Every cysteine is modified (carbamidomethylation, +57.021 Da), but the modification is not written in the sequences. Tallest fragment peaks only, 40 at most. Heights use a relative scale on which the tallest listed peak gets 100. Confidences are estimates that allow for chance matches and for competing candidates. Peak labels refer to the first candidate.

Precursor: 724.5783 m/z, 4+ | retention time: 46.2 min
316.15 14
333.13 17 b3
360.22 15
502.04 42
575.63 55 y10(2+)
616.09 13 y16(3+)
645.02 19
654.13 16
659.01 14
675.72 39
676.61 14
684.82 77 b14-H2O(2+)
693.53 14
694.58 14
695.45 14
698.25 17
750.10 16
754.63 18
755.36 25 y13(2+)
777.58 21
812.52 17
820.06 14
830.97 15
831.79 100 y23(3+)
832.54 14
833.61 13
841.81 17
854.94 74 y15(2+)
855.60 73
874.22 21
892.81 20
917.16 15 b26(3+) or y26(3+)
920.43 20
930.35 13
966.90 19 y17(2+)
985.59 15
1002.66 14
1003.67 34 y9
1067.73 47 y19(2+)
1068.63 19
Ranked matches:
  M[Oxidation]GQAGSTISNSHAQPFDFPDDSQN[Deamidated]AKK - 60%
  M[Oxidation]GQAGSTISNSHAQPFDFPDDSQ[Deamidated]NAKK - 30%
  M[Oxidation]GQAGSTISNSHAQ[Deamidated]PFDFPDDSQNAKK - 5%
Protein's organism: Mus musculus | Observed mass: 2894.284 Da

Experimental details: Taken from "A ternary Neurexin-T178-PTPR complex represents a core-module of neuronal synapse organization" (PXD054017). Species in the dataset: Mus musculus and Rattus norvegicus. The sample: material: brain membrane fraction; treatment: affinity purification with anti-XKR6; method: Orbitrap Elite, CID top10. The protease here was trypsin. Fragments were measured at unit resolution, so match them within 0.5 m/z.